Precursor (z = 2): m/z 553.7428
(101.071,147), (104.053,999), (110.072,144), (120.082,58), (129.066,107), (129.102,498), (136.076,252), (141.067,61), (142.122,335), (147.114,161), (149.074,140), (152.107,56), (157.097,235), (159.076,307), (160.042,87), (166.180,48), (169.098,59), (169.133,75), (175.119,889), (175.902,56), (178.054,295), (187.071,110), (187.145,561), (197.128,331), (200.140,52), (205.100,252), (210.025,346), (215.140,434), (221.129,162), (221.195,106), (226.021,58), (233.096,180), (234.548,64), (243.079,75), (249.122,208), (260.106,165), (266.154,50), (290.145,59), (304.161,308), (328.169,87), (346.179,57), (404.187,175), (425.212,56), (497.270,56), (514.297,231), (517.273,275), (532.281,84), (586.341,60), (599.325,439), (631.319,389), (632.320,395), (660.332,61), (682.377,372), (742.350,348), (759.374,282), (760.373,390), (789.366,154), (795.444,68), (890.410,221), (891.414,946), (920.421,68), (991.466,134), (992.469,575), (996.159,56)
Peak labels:
- y1 +R, 175.119
- y2 +E, 304.161
- y4 +LD, 532.281
- y5 +Q, 660.332
- y6 +E, 789.366
- y7 +M, 920.421
- y8 +A, 991.466
- b2 +DA, 187.071
- a2, 159.076
- imm(Q), 101.071
- imm(M), 104.053
Best candidate: DAMEQLDER, 0.99
Mods: none
Calculated monoisotopic mass: 1105.4710 Da
Backbone bonds with an ion: 7 of 8
Measured neutral mass: 1105.471 Da

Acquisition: The enzyme used for digestion was trypsin. Source instrument: Orbitrap Fusion. Fragment m/z values are singly charged equivalents where a charge could be assigned, and as recorded otherwise.